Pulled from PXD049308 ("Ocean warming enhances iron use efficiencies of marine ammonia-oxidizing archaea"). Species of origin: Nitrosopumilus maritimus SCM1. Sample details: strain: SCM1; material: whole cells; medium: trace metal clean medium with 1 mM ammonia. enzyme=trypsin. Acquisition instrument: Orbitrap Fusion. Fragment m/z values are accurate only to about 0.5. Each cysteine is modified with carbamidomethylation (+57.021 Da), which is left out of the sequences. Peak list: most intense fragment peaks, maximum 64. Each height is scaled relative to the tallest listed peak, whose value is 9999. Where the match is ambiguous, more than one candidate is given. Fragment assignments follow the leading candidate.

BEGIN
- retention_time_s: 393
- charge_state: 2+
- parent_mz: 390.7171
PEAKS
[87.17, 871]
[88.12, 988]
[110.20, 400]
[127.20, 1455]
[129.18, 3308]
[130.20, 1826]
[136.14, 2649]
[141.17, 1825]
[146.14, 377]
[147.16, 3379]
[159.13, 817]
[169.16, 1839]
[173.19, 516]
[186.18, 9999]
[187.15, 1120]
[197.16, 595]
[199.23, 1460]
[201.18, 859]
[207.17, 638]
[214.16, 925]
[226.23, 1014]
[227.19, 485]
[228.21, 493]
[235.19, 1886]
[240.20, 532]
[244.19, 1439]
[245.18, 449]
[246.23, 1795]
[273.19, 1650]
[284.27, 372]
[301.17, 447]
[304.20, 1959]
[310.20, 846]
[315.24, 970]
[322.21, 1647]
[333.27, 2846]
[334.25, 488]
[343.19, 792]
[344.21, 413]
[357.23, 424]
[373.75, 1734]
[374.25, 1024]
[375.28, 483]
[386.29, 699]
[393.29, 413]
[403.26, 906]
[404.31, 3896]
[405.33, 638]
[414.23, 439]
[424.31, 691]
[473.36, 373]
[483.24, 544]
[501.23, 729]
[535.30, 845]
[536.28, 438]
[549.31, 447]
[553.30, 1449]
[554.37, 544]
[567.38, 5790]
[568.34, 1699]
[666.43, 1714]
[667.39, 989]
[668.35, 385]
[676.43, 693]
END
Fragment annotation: 87.17 = a1, 129.18 = y1-H2O, 136.14 = imm(Y), 147.16 = y1, 186.18 = a2, 197.16 = b2-NH3, 214.16 = b2, 228.21 = y2-H2O, 246.23 = y2, 284.27 = y5++, 315.24 = y3-H2O, 333.27 = y3, 386.29 = y4-H2O, 404.31 = y4, 405.33 = y4 13C, 535.30 = b5, 549.31 = y5-H2O, 567.38 = y5, 568.34 = y5 13C, 666.43 = y6
Putative peptide: NVYASVK (99%)
Modified residues: none; Monoisotopic mass: 779.4178 Da; Mass error: +2.4 ppm; Matched intensity: 52%; Bond coverage: 6 of 6; Protein match: H(+)-transporting two-sector ATPase (Nmar_1700, A9A2R9); Position in protein: 4-10; Protein's organism: Nitrosopumilus maritimus; Measured neutral mass: 779.420 Da; Order not fixed by the main ion series: none